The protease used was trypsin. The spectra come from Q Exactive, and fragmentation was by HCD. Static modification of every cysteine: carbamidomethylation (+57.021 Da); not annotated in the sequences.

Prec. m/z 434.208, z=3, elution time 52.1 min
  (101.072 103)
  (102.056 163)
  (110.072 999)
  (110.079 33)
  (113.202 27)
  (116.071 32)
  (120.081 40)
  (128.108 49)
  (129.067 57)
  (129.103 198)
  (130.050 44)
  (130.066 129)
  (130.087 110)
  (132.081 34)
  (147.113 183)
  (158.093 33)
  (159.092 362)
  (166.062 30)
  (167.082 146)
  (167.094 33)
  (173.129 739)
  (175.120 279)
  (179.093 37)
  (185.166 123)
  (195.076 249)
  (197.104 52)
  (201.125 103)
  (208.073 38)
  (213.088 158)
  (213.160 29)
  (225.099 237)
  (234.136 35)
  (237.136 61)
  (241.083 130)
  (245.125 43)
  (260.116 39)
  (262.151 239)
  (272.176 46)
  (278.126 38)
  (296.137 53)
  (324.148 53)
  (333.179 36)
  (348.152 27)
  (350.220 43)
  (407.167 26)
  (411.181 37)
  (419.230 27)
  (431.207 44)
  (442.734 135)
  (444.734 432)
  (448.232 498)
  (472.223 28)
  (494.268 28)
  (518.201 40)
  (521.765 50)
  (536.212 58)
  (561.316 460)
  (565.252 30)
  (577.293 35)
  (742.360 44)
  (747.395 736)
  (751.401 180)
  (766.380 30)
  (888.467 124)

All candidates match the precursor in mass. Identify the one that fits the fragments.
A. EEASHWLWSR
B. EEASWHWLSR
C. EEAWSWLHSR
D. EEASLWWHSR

Candidate A, EEASHWLWSR. Matching b and y ions: 7 for A, 5 for B, 3 for C and 4 for D.

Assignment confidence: 99%
Peak annotations: a1 (102.056), immonium H (110.072), y1-NH3 (158.093), immonium W (159.092), y1 (175.120), internal SH-CO (197.104), internal SH (225.099), b2-H2O (241.083), y2-NH3 (245.125), y2 (262.151), internal ASH-H2O (278.126), internal ASH (296.137), internal HW (324.148), internal SHW (411.181), y3-NH3 (431.207), y6++ (442.734), y3 (448.232), y8++ (521.765), b5-H2O (536.212), y4 (561.316), y5 (747.395)